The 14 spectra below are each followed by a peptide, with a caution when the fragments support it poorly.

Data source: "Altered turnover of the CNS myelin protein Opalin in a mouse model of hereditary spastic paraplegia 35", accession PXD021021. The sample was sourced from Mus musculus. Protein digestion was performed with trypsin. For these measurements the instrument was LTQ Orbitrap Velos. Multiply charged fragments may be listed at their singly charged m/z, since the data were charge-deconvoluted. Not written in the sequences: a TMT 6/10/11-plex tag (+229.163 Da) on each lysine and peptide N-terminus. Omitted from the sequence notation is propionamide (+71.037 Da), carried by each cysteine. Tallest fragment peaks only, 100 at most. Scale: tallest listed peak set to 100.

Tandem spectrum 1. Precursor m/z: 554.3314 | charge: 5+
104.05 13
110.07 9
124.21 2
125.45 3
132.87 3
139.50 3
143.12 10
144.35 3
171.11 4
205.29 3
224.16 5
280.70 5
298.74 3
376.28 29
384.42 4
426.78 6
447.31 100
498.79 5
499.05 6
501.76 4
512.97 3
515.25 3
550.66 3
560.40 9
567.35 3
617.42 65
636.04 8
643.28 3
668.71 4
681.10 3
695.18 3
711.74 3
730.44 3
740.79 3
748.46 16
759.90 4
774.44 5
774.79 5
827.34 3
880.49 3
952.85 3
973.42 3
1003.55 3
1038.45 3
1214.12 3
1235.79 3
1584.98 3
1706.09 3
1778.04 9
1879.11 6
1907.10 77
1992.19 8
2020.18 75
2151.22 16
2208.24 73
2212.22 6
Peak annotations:
mz,ion
104.05,imm(M)
110.07,imm(H)
143.12,GI-CO internal
171.11,GI internal
224.16,y2^2
280.70,y3^2
376.28,y1
426.78,b3^2
447.31,y2
560.40,y3
617.42,y4
748.46,y5
774.44,b14^3
1879.11,a10
1907.10,b10
1992.19,a11
2020.18,b11
2151.22,b12
2208.24,b13
Sequences that fit: {"QKHPDKDLEQLMGIAK": "secure, 99%"}

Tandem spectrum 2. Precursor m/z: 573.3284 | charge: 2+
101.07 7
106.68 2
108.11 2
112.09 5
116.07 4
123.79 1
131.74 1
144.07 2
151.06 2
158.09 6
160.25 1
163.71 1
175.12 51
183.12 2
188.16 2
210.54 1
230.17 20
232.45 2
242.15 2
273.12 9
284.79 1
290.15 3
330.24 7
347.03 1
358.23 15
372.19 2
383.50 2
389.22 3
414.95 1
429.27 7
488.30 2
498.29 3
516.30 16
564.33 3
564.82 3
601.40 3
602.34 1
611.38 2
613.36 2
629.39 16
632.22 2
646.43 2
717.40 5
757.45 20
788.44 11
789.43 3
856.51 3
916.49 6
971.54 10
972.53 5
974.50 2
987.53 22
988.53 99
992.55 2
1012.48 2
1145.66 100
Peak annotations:
mz,ion
101.07,imm(Q)
112.09,imm(R-NH3)
158.09,y1-NH3
175.12,y1
230.17,cleaved tag
273.12,y2-NH3
290.15,y2
330.24,a1
358.23,b1
372.19,y3-NH3
389.22,y3
429.27,b2
488.30,a3
498.29,b3-H2O
516.30,b3
564.82,prec-NH3^2
611.38,b4-H2O
629.39,b4
717.40,y6
757.45,b5
788.44,y7
856.51,b6
971.54,b7
1145.66,prec
Sequences that fit: {"QASLQVDR": "secure, 99%"}

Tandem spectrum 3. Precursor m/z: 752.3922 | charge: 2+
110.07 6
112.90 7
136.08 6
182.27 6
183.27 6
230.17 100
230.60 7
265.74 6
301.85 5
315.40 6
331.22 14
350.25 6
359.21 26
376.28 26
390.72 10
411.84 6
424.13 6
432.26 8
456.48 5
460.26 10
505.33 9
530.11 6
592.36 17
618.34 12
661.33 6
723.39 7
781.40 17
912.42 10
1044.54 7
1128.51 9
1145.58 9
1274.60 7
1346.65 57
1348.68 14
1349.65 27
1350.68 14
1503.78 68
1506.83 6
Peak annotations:
mz,ion
136.08,imm(Y)
230.17,cleaved tag
331.22,a1
359.21,b1
376.28,y1
432.26,a2
460.26,b2
505.33,y2
592.36,y3
618.34,b4
723.39,y4
781.40,b5
912.42,b6
1044.54,y7
1128.51,b8
1145.58,y8
1503.78,prec
Sequences that fit: {"ETTGYMSEK": "secure, 99%"}

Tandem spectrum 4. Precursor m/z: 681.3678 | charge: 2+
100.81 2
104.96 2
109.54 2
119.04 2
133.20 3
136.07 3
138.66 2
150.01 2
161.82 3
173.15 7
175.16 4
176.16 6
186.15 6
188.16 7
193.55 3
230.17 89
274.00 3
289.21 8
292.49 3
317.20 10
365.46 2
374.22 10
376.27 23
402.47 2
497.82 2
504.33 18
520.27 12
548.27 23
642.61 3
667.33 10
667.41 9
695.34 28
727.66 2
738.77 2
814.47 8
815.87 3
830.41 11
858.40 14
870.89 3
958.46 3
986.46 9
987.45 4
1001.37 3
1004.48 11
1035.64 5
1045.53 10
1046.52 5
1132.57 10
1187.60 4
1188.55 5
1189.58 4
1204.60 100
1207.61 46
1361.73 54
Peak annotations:
mz,ion
136.07,imm(Y)
230.17,cleaved tag
289.21,a1
317.20,b1
374.22,b2
376.27,y1
504.33,y2
520.27,a3
548.27,b3
695.34,b4
814.47,y4
830.41,a5
858.40,b5
958.46,a6
986.46,b6
1045.53,y6
1361.73,prec
Sequences that fit: {"SGCFYQK": "secure, 98%"}

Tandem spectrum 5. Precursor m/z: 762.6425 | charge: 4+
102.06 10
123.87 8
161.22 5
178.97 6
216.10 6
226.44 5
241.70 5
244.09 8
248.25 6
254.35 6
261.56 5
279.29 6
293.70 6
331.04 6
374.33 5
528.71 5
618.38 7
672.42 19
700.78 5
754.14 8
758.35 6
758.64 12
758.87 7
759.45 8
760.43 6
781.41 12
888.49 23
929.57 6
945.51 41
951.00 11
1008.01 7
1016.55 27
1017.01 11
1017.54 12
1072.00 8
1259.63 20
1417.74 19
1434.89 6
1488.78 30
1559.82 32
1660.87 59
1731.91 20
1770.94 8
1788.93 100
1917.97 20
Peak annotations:
mz,ion
102.06,imm(E)
216.10,NE-CO internal
244.09,NE internal
672.42,b4
759.45,b5
888.49,b6
945.51,b7
1008.01,y19-NH3^2
1016.55,b8
1259.63,b10
1417.74,y12
1488.78,y13
1559.82,y14
1660.87,y15
1731.91,y16
1770.94,y17-H2O
1788.93,y17
1917.97,y18
Sequences that fit: {"LSLESEGANEGATAAPELSALEEAFRR": "probable, 90%"}

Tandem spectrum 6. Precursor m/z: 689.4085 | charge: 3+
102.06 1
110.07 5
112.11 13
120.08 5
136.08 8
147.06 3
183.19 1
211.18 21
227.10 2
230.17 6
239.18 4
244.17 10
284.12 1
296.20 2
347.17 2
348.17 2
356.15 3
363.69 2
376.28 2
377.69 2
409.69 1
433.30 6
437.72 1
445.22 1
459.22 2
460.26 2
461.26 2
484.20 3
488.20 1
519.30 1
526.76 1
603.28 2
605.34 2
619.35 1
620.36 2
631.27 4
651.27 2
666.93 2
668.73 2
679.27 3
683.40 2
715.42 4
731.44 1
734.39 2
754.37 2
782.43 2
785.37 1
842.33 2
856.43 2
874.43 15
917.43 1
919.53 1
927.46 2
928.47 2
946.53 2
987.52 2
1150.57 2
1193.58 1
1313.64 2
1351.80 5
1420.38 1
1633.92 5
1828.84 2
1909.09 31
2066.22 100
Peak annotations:
mz,ion
102.06,imm(E)
120.08,imm(F)
230.17,cleaved tag
376.28,y1
433.30,y2
605.34,y4
666.93,b8^2
683.40,prec-H2O^3
715.42,b5
731.44,b9^2
734.39,y5
1351.80,y8
1633.92,b11
2066.22,prec
Sequences that fit: {"GSLLDFLKEGDGK": "probable, 90%"}

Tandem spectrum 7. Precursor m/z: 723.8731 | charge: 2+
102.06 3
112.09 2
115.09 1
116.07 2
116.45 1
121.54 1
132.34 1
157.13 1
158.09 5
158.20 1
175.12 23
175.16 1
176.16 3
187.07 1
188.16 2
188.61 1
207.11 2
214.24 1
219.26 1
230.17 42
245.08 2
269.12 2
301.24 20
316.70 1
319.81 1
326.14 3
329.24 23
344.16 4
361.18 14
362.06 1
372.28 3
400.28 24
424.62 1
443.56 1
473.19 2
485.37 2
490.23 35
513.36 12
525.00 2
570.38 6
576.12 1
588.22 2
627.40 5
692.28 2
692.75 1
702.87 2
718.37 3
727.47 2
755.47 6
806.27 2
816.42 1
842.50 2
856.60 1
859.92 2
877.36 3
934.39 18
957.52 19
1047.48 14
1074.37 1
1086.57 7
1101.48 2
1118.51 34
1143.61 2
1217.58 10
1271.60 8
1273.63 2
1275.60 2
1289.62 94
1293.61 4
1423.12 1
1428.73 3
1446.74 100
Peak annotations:
mz,ion
102.06,imm(E)
112.09,imm(R-NH3)
158.09,y1-NH3
175.12,y1
187.07,EG internal
230.17,cleaved tag
245.08,DE internal
301.24,a1
329.24,b1
344.16,y3-NH3
361.18,y3
372.28,a2
400.28,b2
485.37,a3
490.23,y4
513.36,b3
570.38,b4
627.40,b5
692.28,y6
755.47,b6
842.50,b7
877.36,y8
934.39,y9
957.52,b8
1047.48,y10
1086.57,b9
1101.48,y11-NH3
1118.51,y11
1446.74,prec
Sequences that fit: {"VAIGGQSDEGER": "secure, 99%"}

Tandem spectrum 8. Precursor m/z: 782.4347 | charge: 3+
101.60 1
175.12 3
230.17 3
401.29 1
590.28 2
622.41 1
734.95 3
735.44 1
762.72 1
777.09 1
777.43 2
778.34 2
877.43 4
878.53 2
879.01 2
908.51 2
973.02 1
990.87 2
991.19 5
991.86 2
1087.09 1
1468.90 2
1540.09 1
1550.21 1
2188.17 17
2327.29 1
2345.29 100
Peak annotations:
mz,ion
175.12,y1
230.17,cleaved tag
401.29,y3
590.28,b4
734.95,y10^2
877.43,b7
878.53,y13^2
908.51,b13^2
973.02,b14^2
1468.90,y10
2345.29,prec
Sequences that fit: {"GMGDSTVPEQQKVELLR": "probable, 90%"}

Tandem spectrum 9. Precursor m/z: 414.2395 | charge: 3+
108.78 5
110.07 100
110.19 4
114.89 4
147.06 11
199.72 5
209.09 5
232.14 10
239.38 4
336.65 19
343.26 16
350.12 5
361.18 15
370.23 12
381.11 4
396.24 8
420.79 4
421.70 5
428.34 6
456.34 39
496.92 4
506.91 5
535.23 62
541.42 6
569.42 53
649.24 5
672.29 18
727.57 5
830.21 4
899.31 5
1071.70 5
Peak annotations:
mz,ion
110.07,imm(H)
232.14,y2
336.65,y5^2
343.26,b1
361.18,y3
428.34,a2
456.34,b2
535.23,y4
569.42,b3
672.29,y5
Sequences that fit: {"LLLHCEGR": "secure, 99%"}

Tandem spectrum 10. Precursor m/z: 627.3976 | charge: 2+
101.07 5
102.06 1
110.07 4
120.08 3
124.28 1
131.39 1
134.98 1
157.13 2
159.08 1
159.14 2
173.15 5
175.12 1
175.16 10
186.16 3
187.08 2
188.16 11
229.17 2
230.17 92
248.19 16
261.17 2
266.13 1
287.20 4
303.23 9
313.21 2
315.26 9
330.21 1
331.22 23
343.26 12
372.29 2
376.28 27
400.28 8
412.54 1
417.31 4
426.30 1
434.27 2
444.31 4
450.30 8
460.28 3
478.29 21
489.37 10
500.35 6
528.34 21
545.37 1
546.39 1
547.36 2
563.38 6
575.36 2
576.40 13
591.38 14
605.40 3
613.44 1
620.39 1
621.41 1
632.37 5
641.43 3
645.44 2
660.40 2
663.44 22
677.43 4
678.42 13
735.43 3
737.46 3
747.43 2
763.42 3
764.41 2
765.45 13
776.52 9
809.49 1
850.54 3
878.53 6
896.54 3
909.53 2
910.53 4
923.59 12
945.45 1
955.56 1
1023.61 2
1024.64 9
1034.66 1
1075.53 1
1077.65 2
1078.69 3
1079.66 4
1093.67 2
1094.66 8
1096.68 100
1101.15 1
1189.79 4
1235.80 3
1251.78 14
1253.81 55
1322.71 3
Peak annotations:
mz,ion
120.08,imm(F)
230.17,cleaved tag
303.23,a1
331.22,b1
376.28,y1
450.30,a2
478.29,b2
489.37,y2
563.38,a3
576.40,y3
591.38,b3
660.40,b4-H2O
663.44,y4
678.42,b4
737.46,a5
747.43,b5-H2O
765.45,b5
776.52,y5
850.54,a6
878.53,b6
923.59,y6
1253.81,prec
Sequences that fit: {"TFLSSLK": "secure, 99%"}

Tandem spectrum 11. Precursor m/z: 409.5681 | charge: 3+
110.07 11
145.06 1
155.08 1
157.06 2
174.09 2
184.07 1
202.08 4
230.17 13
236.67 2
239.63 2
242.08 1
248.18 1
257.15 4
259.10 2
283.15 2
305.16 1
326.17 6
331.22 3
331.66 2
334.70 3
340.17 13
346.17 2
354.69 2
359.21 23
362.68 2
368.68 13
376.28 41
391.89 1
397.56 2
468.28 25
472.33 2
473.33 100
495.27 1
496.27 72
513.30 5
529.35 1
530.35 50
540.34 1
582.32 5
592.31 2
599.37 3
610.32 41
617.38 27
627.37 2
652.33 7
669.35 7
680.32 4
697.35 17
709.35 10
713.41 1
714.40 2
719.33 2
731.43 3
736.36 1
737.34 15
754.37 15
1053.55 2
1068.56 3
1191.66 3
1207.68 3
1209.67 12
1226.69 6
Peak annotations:
mz,ion
110.07,imm(H)
145.06,SG internal
155.08,GP internal
174.09,NS-CO internal
184.07,NS-H2O internal
202.08,NS internal
230.17,cleaved tag
239.63,b2-H2O^2
259.10,NSG internal
331.22,a1
340.17,b4-H2O^2
359.21,b1
368.68,b5-H2O^2
376.28,y1
468.28,a2
473.33,y2
496.27,b2
530.35,y3
582.32,a3
592.31,b3-H2O
599.37,y4-H2O
610.32,b3
617.38,y4
669.35,a4
680.32,b4-NH3
697.35,b4
714.40,y5-NH3
731.43,y5
736.36,b5-H2O
737.34,b5-NH3
754.37,b5
1226.69,prec
Sequences that fit: {"EHNSGPK": "secure, 99%"}

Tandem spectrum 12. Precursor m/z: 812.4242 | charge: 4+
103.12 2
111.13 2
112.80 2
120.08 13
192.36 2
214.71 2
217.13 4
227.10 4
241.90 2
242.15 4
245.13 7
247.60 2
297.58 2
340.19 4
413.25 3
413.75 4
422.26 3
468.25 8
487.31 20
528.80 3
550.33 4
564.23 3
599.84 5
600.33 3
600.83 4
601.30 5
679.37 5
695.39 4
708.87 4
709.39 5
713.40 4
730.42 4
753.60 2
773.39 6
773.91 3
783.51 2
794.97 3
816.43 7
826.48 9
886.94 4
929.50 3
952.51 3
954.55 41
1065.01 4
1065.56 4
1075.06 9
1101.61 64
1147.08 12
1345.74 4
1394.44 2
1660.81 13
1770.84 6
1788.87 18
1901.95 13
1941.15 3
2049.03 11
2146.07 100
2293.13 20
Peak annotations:
mz,ion
120.08,imm(F)
713.40,y10^2
773.39,b6
1101.61,y7
1901.95,b14-NH3
2146.07,b16
Sequences that fit: {"GSAGPCCTPTKMSPINMLYFNGK": "uncertain, 60%"}

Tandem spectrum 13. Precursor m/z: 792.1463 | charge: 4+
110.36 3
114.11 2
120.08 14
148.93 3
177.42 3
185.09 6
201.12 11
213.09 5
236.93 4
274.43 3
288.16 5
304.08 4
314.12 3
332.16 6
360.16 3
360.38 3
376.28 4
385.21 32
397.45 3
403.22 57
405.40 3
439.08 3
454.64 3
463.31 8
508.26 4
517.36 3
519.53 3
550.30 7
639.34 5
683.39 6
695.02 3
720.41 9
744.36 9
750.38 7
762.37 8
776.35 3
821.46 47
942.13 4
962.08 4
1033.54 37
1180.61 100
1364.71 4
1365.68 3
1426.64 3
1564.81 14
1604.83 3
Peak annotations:
mz,ion
120.08,imm(F)
376.28,y1
463.31,y2
508.26,y7^2
683.39,y4
750.38,b4
1033.54,b7
Sequences that fit: {"ACQFPVSLLEECSGVTDANFGYSK": "probable, 90%"}

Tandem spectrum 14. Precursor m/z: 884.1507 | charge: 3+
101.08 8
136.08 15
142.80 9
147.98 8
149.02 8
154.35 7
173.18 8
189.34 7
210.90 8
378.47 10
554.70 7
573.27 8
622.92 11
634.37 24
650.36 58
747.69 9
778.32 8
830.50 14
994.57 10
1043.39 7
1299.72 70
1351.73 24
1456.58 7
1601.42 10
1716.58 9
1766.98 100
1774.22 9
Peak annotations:
mz,ion
136.08,imm(Y)
634.37,b3
650.36,y9^2
830.50,b5
1299.72,y9
1351.73,b9
Sequences that fit: {"YQLPVYCLAPPINMIEEK": "uncertain, 60%"}